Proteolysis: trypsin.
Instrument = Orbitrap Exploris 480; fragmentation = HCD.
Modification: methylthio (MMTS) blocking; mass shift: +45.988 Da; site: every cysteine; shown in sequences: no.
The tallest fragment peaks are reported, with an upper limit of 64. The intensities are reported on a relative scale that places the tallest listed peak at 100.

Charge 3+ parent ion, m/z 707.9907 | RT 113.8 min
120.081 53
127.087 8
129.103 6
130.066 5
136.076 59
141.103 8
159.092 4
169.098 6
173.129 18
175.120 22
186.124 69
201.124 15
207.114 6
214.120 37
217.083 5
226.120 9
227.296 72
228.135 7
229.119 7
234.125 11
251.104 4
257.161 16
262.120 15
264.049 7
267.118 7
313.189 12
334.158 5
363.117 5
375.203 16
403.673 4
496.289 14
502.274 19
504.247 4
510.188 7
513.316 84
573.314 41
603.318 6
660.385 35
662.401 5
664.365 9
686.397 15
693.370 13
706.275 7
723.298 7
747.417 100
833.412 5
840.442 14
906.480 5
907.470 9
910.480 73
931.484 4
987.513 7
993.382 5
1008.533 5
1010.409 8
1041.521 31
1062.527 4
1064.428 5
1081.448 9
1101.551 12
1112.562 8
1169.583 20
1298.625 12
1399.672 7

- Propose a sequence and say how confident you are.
  NVVCNFTEGAMYSFPQIR (99%)

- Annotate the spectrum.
  120.081 imm. F | 136.076 imm. Y | 175.120 y1 | 186.124 a2 | 214.120 b2 | 226.120 internal PQ | 234.125 internal NF-28 | 251.104 internal YS | 257.161 y4^2 | 262.120 internal NF | 264.049 internal CN | 313.189 b3 | 363.117 internal VCN | 496.289 y4-17 | 510.188 internal VCNF | 513.316 y4 | 660.385 y5 | 706.275 b6-17 | 723.298 b6 | 747.417 y6 | 910.480 y7 | 993.382 b9-17 | 1010.409 b9 | 1041.521 y8 | 1064.428 b10-17 | 1081.448 b10 | 1112.562 y9 | 1169.583 y10 | 1298.625 y11 | 1399.672 y12

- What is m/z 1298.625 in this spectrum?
  m/z 1298.625 = y11; the last 11 residues (EGAMYSFPQIR), charge 1+.

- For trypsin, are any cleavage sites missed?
  Count: 0.

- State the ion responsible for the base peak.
  The annotation at m/z 747.417 is y6, which stands for the last 6 residues (SFPQIR), charge 1+.